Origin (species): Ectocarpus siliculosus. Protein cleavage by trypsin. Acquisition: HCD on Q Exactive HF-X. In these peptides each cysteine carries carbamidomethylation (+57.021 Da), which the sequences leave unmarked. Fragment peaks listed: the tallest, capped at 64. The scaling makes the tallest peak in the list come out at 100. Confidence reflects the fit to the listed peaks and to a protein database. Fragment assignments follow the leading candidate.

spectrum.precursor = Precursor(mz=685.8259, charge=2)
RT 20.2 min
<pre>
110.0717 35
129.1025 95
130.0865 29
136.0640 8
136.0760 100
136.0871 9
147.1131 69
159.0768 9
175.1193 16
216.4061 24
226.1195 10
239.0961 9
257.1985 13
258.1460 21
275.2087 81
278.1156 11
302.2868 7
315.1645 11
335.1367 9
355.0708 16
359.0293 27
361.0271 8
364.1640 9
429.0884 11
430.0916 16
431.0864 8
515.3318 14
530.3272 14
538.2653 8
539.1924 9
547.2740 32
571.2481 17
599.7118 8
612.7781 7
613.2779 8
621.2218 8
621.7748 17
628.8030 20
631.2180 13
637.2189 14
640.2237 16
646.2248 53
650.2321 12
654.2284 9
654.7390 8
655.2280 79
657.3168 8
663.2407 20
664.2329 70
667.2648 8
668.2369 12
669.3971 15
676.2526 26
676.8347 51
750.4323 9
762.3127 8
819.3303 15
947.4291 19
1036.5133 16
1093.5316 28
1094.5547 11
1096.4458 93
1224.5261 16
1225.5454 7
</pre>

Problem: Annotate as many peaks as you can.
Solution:
y1 +K	147.11
y2 +K	275.21
y6	750.43
y10	1036.51
y11 +G	1093.53
y11^2+	547.27
y12^2+ +Y	628.80
y13^2+ +G	657.32
b3 +GGY	278.12
b4 +G	335.14
b8	621.22
b12	1096.45
b13 +K	1224.53
b13^2+	612.78
y1-18	129.10
y1-17	130.09
y2-18	257.20
y11-18^2+	538.27
immonium Y	136.08
b13^2+ M+1	613.28

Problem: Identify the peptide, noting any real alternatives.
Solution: GGYGGGGDRFGDKK
Confidence in the match: 0.99